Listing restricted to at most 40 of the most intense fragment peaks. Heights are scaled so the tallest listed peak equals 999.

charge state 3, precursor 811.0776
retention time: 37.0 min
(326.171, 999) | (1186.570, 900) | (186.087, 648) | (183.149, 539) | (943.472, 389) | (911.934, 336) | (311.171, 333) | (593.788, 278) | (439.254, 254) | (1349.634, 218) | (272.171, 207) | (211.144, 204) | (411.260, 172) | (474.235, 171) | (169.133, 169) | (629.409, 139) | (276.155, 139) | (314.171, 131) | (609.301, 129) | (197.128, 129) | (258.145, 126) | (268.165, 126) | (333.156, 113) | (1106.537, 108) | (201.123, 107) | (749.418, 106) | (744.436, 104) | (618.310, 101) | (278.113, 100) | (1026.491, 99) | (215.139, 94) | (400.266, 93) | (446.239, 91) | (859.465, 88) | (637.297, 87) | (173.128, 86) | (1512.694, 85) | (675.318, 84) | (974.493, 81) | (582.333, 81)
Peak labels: [(268.165, "b3"), (272.171, "y2"), (311.171, "internal PVN"), (326.171, "internal PID"), (400.266, "y3"), (439.254, "internal LPID"), (474.235, "internal PVNY"), (593.788, "y10 2+"), (629.409, "y5"), (637.297, "internal PVNYY"), (675.318, "y11 2+"), (744.436, "y6"), (859.465, "y7"), (911.934, "y15 2+"), (974.493, "y8"), (1186.570, "y10"), (1349.634, "y11"), (1512.694, "y12")]
Assignment: GLPIDLPVNYYPDDDDTKKPR [99%]
Modifications: none
Formula: C109H167N27O36
Calculated mass: 2430.2067 Da
Error: +1.8 ppm
Matched intensity: 54%
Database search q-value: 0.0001
Protein match: Homoserine O-acetyltransferase (metA, C7GCC3)
Residues: 300-320

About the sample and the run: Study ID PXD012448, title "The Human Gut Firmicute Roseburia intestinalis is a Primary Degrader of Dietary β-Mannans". Organism(s): Roseburia intestinalis L1-82. The sample: strain: L1-82; genome: PRJNA30005; medium: YCFA with 0.5% glucose; time: mid-exponential phase. Digestion protease: trypsin. Fragment spectra were generated by HCD and measured on Q Exactive.